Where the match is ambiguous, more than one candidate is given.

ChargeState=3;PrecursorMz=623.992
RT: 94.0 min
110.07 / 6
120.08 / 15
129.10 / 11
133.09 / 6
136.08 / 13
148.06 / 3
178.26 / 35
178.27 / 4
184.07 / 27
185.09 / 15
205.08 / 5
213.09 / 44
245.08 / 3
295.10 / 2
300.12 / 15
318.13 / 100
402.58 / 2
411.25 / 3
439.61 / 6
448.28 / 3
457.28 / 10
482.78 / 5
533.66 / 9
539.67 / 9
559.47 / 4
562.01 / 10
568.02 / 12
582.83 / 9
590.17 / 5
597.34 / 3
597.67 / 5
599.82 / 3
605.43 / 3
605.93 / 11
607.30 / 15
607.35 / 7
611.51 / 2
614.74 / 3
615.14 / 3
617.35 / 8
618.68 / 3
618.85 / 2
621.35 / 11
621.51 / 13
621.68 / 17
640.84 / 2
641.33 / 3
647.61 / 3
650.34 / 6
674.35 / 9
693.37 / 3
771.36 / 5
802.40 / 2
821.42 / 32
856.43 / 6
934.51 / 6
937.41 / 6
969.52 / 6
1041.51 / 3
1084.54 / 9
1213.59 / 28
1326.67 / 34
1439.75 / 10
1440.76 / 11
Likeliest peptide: ATNGVIHYIDELLIPDS
Posterior probability: 99%
Molecular formula: C84H132N20O28
Cleavages seen: 8 of 16
Protein match: Transforming growth factor-beta-induced protein ig-h3 (TGFBI, Q15582)
Labelled peaks: [(318.13, "y3"), (693.37, "b7"), (856.43, "b8"), (969.52, "b9"), (1084.54, "b10"), (1213.59, "b11"), (607.30, "b11 2+"), (1326.67, "b12"), (1439.75, "b13"), (300.12, "y3-H2O"), (110.07, "immonium H"), (136.08, "immonium Y")]

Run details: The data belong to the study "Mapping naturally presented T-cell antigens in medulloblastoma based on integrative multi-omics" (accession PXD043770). Species of origin: Homo sapiens. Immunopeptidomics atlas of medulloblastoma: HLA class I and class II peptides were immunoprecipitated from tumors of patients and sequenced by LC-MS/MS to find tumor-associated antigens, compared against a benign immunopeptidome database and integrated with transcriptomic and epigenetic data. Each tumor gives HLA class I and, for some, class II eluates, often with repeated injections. No digest: the peptides were measured without adding a protease. Which instrument and fragmentation? Orbitrap Fusion Lumos and HCD.